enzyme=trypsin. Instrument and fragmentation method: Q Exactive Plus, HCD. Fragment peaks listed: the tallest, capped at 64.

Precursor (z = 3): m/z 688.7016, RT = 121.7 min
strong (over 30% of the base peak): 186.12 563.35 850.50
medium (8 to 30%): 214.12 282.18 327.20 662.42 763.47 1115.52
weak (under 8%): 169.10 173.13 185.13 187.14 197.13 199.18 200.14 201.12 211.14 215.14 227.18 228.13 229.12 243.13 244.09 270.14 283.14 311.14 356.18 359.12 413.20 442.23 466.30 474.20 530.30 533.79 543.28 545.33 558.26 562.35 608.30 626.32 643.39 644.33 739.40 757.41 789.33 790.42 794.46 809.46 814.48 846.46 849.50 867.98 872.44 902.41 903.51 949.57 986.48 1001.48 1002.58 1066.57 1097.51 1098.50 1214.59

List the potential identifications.
* NVIDTTLDNEVSTVPPAIR(+10.01) - 0.99

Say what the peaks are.
  169.10 internal-PA
  173.13 internal-TV-CO
  185.13 y1
  186.12 a2
  187.14 internal-TL-CO
  197.13 internal-VP
  201.12 internal-TV
  214.12 b2
  215.14 internal-TL
  229.12 internal-ID
  244.09 internal-NE
  282.18 y5^2
  327.20 b3
  359.12 internal-DNE
  442.23 b4
  466.30 y4
  543.28 b5
  563.35 y5
  626.32 b6-H2O
  644.33 b6
  662.42 y6
  739.40 b7-H2O
  757.41 b7
  763.47 y7
  850.50 y8
  872.44 b8
  949.57 y9
  986.48 b9
  1097.51 b10-H2O
  1098.50 b10-NH3
  1115.52 b10
  1214.59 b11

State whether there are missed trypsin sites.
No missed cleavages.

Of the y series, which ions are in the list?
y1, y4, y5, y6, y7, y8 and y9.

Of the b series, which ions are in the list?
b2, b3, b4, b5, b6, b7, b8, b9, b10 and b11.

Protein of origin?
Succinate dehydrogenase [ubiquinone] flavoprotein subunit, mitochondrial (SdhA, Q94523), residues 641 to 659.